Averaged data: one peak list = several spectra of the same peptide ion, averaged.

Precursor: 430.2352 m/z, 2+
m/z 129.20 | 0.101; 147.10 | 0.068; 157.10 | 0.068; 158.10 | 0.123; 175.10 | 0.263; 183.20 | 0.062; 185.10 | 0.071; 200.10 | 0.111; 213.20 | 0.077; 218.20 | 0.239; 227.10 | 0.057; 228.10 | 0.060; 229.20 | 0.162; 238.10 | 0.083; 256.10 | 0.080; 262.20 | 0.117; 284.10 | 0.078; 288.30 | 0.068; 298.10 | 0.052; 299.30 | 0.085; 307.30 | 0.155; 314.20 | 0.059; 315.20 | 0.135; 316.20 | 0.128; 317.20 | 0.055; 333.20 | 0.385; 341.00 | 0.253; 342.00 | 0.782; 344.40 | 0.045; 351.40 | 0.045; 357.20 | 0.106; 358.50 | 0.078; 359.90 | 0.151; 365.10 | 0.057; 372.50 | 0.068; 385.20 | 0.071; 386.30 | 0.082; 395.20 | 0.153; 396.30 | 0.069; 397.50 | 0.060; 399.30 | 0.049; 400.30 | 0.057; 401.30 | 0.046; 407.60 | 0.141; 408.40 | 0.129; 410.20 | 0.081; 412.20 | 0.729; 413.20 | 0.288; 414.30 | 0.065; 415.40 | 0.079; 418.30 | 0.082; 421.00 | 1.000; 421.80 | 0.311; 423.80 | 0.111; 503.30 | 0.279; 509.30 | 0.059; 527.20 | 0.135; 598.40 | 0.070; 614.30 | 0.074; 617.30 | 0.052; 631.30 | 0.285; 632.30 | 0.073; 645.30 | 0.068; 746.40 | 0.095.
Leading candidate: IDQAVASR, 99%
Chemical formula: C35H62N12O13
Share of listed intensity explained: 38%
Species: Schizosaccharomyces pombe
Residues whose order the peaks leave open: A4-V5
Ions assigned:
y(1)-H2O+	157.10
y(1)-NH3+	158.10
y(1)+	175.10
b(2)+	229.20
y(2)+	262.20
y(3)-H2O+	315.20
y(3)+	333.20
b(3)+	357.20
b(4)-H2O+	410.20
precursor-H2O++	421.00
y(5)+	503.30
b(5)-H2O+	509.30
b(5)+	527.20
b(6)+	598.40
y(6)-NH3+	614.30
y(6)+	631.30
y(6)+ isotope	632.30
y(7)+	746.40

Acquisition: The sample analysed here came from Schizosaccharomyces pombe. The method of fragmentation was CID. The fragment scans are low resolution (about ±0.5 m/z).